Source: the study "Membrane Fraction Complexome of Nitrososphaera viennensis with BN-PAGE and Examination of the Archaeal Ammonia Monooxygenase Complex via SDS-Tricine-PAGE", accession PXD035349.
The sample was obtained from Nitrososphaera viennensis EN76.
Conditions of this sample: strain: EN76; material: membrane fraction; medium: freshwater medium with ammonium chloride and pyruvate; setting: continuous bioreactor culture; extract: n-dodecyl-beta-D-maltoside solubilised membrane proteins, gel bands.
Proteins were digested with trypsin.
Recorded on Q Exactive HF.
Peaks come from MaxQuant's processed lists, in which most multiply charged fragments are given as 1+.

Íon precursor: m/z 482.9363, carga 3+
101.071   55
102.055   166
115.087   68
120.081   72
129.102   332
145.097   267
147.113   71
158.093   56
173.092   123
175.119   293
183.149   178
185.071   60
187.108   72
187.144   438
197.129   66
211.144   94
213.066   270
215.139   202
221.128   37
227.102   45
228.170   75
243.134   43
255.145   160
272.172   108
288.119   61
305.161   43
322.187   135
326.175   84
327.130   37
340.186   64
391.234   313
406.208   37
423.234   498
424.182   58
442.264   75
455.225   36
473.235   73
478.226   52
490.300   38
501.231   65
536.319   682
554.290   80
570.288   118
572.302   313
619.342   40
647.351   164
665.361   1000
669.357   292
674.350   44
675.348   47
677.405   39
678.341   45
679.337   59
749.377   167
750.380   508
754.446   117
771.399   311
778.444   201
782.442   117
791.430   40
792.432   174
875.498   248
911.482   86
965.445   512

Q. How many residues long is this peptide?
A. 13 residues in total.

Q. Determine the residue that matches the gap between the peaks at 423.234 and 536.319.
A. The residue matching the gap of 113.085 is leucine or isoleucine (L/I), residue mass 113.084.

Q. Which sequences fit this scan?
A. VKAGSEPLEITFR (0.98)

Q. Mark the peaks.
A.
102.06	immonium E
120.08	immonium F
158.09	y1-17
175.12	y1
187.14	int. IT-28
197.13	int. IT-18
211.14	b2-17
215.14	int. IT
227.10	int. EP
228.17	b2
243.13	int. LE
305.16	y2-17
322.19	y2
326.18	b7-18^2
340.19	int. EPL
406.21	y3-17
423.23	y3
536.32	y4
554.29	b6-18
572.30	b6
647.35	y5-18
665.36	y5
669.36	b7
754.45	a8
778.44	y6
782.44	b8
875.50	y7
911.48	b9